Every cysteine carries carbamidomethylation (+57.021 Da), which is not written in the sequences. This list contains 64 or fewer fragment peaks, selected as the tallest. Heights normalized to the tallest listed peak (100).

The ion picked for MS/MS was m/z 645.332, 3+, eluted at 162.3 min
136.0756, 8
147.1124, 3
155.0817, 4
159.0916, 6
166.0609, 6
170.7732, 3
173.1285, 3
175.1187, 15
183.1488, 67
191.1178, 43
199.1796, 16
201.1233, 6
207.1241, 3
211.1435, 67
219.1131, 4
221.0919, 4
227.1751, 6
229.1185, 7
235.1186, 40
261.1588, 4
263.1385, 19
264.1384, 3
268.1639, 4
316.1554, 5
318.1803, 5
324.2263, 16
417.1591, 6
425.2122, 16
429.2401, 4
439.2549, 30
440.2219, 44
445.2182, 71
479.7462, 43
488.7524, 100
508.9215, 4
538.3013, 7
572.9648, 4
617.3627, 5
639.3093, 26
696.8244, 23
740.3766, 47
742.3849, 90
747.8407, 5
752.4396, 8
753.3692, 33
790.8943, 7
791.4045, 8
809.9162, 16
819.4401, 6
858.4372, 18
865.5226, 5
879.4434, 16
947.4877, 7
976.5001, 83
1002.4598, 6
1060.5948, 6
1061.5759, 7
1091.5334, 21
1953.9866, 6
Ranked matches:
* AFPLIDSVDPHGFISYR: high
Modified residues: none
Elemental formula: C91H132N22O25
Calculated mass: 1932.9734 Da
Intensity explained: 77%
Bonds covered: 12 of 16
Protein's organism: Homo sapiens
Assigned peaks: y1 175.1187, y3 425.2122, y4 538.3013, y6 742.3849, y7 879.4434, y7^2+ 440.2219, y8 976.5001, y8^2+ 488.7524, y9 1091.5334, y11^2+ 639.3093, y12^2+ 696.8244, y13^2+ 753.3692, y14^2+ 809.9162, y15^2+ 858.4372, b2 219.1131, y8-H2O^2+ 479.7462, a2 191.1178, IS-CO internal 173.1285, PL-CO internal 183.1488, LI-CO internal 199.1796, IS internal 201.1233, PH-CO internal 207.1241, PL internal 211.1435, LI internal 227.1751, ID internal 229.1185, PH internal 235.1186, FI internal 261.1588, GFI internal 318.1803, PLI internal 324.2263, DSVD internal 417.1591, PLID internal 439.2549, immonium Y 136.0756

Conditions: The sample originates from Homo sapiens. The sample: strain: K562; treatment: none (nuclear proteome); extract: nuclear extract, FASP digest; method: label-free, SAX fractionation; fraction: SAX pH 4. Fragmentation by HCD.